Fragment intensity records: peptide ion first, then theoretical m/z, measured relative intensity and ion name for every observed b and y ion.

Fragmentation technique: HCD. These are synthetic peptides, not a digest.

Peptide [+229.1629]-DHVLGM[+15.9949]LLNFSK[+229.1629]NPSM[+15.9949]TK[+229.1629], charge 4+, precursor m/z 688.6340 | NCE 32
241.632 3 b2++
291.166 9 b3++
345.197 3 b1+
347.708 5 b4++
376.219 36 b5++
376.276 7 y1+
404.725 13 y5++
449.736 100 b6++
477.323 8 y2+
482.256 21 b2+
505.286 2 y9+++
506.278 50 b7++
543.301 1 y10+++
562.820 9 b8++
581.324 18 b3+
619.842 11 b9++
624.359 7 y3+
640.376 6 y7++
648.697 2 b13+++
683.892 19 y8++
693.376 6 b10++
694.409 12 b4+
711.391 4 y4+
751.430 7 b5+
757.426 20 y9++
808.444 10 y5+
814.448 51 y10++
870.990 19 y11++
898.465 7 b6+
915.521 1 b12++
922.487 4 y6+
927.532 6 y12++
972.542 5 b13++
1011.549 4 b7+
1021.069 1 b14++
1029.560 3 y14++
1124.634 2 b8+

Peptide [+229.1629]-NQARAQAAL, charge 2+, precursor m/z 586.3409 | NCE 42
132.102 35 y1+
203.139 31 y2+
344.213 57 b1+
350.209 63 b4++
350.709 23 y7++
385.727 16 b5++
449.756 47 b6++
472.272 100 b2+
473.272 24 y5+
485.275 37 b7++
520.794 27 b8++
543.309 64 b3+
629.373 9 y6+
700.410 19 y7+
770.447 19 b5+
828.469 24 y8+
969.543 8 b7+

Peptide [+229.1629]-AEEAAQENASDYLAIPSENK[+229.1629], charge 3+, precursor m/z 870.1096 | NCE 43
301.207 15 b1+
376.276 39 y1+
430.250 11 b2+
490.319 27 y2+
559.292 35 b3+
619.361 10 y3+
630.330 79 b4+
701.367 100 b5+
706.393 29 y4+
803.446 96 y5+
829.425 70 b6+
916.530 11 y6+
958.468 38 b7+
1072.511 13 b8+
1143.548 8 b9+
1345.607 19 b11+

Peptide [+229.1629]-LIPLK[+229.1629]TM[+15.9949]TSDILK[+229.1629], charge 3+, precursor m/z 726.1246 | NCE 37
343.254 100 b1+
376.276 35 y1+
456.338 95 b2+
489.360 22 y2+
512.370 15 b5++
562.894 15 b6++
602.444 38 y3+
636.412 4 b7++
666.475 8 b4+
686.936 2 b8++
717.471 11 y4+
755.949 45 y9++
787.965 10 b10++
804.503 25 y5+
812.491 11 y10++
844.507 5 b11++
861.018 31 y11++
901.049 4 b12++
905.551 14 y6+
917.560 9 y12++
1153.634 2 y8+
1510.891 2 y9+
1801.091 4 b12+

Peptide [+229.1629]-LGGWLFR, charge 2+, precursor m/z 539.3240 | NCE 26
175.119 100 y1+
322.187 9 y2+
343.254 31 b1+
400.276 6 b2+
435.271 3 y3+
643.377 37 b4+
678.372 5 y5+
735.394 42 y6+
756.461 79 b5+
903.529 54 b6+

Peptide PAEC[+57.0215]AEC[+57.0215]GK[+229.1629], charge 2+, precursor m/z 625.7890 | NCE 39
169.097 80 b2+
298.140 59 b3+
376.276 20 y1+
433.297 75 y2+
458.170 22 b4+
529.208 12 b5+
593.328 100 y3+
722.370 68 y4+
793.408 52 y5+
953.438 27 y6+
1082.481 17 y7+